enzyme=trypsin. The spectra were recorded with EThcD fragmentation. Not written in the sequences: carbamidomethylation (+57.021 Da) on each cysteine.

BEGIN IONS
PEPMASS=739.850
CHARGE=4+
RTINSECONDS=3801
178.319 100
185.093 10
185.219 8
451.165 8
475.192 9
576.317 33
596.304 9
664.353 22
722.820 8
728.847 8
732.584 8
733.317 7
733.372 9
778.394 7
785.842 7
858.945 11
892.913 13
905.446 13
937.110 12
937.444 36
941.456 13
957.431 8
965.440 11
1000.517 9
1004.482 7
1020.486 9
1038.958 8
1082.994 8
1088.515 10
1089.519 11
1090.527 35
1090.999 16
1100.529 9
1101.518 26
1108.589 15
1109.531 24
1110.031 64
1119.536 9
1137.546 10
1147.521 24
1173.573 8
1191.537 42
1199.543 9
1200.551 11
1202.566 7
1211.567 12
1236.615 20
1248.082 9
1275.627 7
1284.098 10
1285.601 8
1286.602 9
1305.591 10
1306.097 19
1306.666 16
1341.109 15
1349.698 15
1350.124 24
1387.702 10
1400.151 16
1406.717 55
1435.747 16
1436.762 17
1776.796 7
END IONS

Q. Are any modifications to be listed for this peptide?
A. None.

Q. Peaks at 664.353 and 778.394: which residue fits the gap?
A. Peak-to-peak difference 114.041; matches asparagine (N), residue mass 114.043.

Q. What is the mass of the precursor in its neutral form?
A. 2955.371 Da. Working: subtract the proton mass 1.00728 from the m/z, then multiply by 4.

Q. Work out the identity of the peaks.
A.
965.440 y_16++
1199.543 y_20++
664.353 z_5
778.394 z_6 +N
785.842 z_13++
892.913 z_15++ +TI
957.431 z_16++ +E
1038.958 z_17++ +Y
1191.537 z_20++ +HPA
1248.082 z_21++ +I
1305.591 z_22++ +D
937.110 z_24+++ +KA
1341.109 b_23++
576.317 c_5
1173.573 c_10
1387.702 c_12 +TI
1147.521 c_20++
1211.567 c_21++ +K
1400.151 c_24++ +FET
937.444 z_24+++ isotope
1306.097 z_22++ isotope

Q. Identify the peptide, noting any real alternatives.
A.
#1 MKADIHPAYETIQVTCSCGNKFETR (prob. 99%)

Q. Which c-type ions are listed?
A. c5, c10, c12, c20, c21 and c24.

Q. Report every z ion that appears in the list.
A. z5, z6, z13, z15, z16, z17, z20, z21, z22 and z24.